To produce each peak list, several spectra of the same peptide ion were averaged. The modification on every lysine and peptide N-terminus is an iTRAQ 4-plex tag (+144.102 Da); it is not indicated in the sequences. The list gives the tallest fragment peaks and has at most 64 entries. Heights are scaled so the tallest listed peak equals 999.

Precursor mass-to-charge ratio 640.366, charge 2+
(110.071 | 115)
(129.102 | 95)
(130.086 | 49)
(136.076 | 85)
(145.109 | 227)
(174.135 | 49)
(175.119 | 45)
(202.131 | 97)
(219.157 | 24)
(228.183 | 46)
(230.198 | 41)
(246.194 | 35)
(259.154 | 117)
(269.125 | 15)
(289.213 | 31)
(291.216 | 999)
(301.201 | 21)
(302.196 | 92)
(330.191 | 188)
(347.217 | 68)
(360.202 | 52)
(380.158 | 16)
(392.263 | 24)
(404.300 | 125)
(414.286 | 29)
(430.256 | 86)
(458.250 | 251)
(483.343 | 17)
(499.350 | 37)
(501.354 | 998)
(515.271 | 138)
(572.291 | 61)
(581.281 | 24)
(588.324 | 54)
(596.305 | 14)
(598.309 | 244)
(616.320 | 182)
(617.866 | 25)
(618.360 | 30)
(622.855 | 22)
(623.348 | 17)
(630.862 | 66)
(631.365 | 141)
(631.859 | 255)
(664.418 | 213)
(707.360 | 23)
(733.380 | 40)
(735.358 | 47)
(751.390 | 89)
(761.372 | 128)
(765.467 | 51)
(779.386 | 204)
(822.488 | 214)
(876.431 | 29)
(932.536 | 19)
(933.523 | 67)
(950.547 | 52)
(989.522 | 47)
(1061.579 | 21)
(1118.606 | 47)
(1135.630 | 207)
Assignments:
mz,ion
136.076,imm(Y)
145.109,tag ion
174.135,a1
202.131,b1
291.216,y1
302.196,a2
330.191,b2
404.300,y2
430.256,a3
458.250,b3
483.343,y3-H2O
501.354,y3
515.271,b4
588.324,a5
598.309,b5-H2O
616.320,b5
631.365,parent-H2O++
631.859,parent-NH3++
664.418,y4
751.390,a6
761.372,b6-H2O
765.467,y5
779.386,b6
822.488,y6
876.431,b7
932.536,y7-H2O
933.523,y7-NH3
950.547,y7
989.522,b8
1061.579,y8-NH3
Match: GQQGTYPIK
ID confidence: 99%
Chemical formula: C52[13C]6H94N14[15N]2O16 | Backbone bonds with an ion: 8 of 8

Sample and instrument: Sample from Plasmodium falciparum. Fragmentation: HCD.